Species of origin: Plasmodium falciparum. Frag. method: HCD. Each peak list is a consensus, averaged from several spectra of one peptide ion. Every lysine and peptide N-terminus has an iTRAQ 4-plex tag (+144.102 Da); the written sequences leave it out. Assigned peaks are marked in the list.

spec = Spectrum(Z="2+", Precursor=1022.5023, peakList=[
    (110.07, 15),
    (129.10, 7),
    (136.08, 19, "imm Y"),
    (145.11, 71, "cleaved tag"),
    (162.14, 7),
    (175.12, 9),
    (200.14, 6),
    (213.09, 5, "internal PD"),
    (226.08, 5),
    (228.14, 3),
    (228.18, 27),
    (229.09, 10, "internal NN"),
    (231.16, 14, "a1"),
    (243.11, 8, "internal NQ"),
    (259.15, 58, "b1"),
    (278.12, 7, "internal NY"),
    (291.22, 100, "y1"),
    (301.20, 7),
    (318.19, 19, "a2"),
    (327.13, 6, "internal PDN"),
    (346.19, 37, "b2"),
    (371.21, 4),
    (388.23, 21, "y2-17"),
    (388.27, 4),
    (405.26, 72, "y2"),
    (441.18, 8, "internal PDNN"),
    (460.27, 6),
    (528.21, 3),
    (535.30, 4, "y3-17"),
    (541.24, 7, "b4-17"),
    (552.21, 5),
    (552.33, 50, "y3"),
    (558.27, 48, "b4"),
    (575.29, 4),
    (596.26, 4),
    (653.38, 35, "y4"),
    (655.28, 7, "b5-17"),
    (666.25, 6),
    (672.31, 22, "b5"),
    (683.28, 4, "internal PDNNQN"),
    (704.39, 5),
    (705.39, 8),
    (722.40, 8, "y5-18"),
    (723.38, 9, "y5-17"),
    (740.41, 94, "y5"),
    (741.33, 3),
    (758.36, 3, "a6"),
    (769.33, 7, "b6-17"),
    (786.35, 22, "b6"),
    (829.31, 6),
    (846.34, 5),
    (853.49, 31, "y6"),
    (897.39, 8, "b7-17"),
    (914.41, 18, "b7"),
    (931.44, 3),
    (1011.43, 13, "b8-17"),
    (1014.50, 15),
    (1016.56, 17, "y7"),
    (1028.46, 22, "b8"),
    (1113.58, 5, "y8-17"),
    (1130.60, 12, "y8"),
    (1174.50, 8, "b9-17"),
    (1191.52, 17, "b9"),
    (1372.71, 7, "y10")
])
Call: NSPDNNQNYISTFNK
Estimated confidence: confident
Modifications: only the fixed ones; Calculated monoisotopic mass: 2042.9901 Da; Intensity explained: 85%